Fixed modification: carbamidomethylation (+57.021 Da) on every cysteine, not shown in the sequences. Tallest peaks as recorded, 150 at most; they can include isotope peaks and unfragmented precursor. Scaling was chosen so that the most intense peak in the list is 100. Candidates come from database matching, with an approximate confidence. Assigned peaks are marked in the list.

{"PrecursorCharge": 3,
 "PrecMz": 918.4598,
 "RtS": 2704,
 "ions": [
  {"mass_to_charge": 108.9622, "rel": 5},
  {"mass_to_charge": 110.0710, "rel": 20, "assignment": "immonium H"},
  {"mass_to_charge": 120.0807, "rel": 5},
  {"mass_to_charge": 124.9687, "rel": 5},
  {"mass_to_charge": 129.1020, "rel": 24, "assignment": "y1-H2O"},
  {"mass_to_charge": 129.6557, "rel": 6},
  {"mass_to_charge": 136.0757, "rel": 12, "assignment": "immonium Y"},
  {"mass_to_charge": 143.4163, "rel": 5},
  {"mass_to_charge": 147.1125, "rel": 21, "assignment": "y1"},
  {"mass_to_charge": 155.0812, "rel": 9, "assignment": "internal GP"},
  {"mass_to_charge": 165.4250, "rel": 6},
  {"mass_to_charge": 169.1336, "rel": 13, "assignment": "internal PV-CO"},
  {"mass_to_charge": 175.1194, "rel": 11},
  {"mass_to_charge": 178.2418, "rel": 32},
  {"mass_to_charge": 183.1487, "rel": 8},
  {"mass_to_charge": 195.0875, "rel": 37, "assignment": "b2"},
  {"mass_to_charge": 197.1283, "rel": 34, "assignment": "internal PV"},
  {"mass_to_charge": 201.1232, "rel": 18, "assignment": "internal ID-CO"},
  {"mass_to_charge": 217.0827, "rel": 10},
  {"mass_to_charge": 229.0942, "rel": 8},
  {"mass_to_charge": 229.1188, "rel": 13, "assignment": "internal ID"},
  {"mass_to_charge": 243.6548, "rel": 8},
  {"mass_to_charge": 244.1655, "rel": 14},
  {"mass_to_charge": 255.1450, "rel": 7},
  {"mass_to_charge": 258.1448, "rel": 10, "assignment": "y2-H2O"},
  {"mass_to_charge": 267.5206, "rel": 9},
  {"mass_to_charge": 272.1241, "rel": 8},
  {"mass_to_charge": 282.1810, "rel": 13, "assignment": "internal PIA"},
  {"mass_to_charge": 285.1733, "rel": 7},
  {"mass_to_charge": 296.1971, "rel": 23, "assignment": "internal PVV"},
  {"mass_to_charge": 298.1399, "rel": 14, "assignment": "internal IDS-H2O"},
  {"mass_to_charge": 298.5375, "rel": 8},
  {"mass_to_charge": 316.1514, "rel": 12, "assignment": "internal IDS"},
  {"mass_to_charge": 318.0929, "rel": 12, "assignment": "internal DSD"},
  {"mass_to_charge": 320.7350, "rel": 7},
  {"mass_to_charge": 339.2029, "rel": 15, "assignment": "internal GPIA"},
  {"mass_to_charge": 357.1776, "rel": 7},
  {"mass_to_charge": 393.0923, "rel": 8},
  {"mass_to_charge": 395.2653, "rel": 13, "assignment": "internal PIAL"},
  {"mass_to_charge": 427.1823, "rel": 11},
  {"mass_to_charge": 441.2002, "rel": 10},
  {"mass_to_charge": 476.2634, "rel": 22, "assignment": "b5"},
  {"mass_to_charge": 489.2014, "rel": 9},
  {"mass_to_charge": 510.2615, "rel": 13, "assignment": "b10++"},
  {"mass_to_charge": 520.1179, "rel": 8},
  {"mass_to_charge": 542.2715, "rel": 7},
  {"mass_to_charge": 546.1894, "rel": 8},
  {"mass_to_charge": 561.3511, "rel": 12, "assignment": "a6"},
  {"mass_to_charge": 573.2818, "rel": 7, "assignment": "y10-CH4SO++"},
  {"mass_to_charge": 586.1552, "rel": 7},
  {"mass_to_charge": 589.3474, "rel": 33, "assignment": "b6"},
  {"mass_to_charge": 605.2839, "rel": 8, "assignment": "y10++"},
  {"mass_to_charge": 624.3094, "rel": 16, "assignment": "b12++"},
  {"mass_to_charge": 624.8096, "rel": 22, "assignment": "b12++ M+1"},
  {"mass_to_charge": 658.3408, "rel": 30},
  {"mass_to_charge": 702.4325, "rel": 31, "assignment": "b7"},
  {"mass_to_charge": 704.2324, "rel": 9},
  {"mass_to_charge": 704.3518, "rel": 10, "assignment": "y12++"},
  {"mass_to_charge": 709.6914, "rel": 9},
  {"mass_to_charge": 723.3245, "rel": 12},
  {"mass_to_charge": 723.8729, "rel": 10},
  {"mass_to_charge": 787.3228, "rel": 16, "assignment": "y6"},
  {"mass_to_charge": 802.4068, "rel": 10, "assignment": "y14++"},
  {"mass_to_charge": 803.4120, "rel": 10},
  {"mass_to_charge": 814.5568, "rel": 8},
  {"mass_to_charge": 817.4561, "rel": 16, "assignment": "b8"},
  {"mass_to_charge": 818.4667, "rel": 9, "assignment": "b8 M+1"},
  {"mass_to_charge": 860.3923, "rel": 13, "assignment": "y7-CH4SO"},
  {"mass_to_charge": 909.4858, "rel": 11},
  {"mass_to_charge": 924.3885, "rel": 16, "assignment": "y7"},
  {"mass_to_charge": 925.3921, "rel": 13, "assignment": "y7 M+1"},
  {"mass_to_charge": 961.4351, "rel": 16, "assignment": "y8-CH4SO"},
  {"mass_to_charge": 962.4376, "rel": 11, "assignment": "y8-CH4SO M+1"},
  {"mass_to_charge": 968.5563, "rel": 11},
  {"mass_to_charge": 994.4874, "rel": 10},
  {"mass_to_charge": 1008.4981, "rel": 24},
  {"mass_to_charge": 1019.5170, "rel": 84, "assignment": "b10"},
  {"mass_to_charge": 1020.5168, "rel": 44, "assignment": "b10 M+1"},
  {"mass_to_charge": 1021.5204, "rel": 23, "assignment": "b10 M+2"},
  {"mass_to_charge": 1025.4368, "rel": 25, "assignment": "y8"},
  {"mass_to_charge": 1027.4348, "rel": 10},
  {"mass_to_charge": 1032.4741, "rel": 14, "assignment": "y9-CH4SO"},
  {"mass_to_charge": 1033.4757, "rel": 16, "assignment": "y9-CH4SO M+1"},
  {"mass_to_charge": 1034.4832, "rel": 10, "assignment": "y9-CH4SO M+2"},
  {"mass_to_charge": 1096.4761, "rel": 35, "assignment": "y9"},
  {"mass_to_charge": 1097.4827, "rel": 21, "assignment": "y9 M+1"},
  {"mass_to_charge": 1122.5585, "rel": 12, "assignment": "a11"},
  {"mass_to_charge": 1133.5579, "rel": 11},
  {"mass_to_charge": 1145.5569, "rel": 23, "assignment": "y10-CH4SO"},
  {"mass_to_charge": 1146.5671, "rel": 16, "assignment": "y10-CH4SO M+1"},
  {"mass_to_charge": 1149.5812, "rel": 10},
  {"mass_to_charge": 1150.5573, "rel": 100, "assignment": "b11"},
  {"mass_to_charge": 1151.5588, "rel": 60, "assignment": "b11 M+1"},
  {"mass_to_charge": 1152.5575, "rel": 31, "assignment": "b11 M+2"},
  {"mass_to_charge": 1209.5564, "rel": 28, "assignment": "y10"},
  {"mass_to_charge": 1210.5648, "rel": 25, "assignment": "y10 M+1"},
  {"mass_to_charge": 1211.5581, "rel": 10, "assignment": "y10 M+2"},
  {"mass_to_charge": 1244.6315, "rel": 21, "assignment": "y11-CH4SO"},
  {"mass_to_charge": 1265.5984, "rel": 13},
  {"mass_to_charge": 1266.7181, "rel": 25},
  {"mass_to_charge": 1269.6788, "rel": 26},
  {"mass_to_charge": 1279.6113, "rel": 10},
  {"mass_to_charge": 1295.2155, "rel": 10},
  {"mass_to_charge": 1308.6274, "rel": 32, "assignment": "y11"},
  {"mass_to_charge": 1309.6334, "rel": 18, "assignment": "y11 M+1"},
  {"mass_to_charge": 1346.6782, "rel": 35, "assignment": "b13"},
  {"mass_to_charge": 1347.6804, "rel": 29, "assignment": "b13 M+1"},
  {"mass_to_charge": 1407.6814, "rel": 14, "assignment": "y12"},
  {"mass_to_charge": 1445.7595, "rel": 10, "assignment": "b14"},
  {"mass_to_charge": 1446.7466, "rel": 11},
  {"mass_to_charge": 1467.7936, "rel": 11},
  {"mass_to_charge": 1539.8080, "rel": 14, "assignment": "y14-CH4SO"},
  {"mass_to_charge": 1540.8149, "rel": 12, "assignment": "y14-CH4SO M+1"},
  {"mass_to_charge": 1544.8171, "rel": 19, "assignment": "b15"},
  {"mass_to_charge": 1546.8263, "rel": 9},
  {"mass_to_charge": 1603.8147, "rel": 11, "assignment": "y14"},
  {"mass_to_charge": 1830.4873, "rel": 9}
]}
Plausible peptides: {"HGPIALIDSDMPVVVIATHNSM[Oxidation]YEK": 0.99}
Formula: C121H193N31O38S2
Theoretical neutral mass: 2752.3564 Da
Backbone bonds with an ion: 16 of 24
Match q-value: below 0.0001
Species: Prevotella intermedia

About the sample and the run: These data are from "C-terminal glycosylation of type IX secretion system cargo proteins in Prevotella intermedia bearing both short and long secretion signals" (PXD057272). The sample material stems from Prevotella intermedia ATCC 25611 = DSM 20706. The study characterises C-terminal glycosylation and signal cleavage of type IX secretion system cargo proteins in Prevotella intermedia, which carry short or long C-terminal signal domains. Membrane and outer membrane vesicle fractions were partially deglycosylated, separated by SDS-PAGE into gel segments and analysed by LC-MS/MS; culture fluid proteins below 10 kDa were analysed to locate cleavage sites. Recorded for this sample: strain: ATCC 25611; medium: brain-heart infusion and tryptic soy broth with hemin, vitamin K and cysteine; time: 24 h growth. Proteolysis: trypsin. The instrument in this experiment was Orbitrap Fusion Lumos.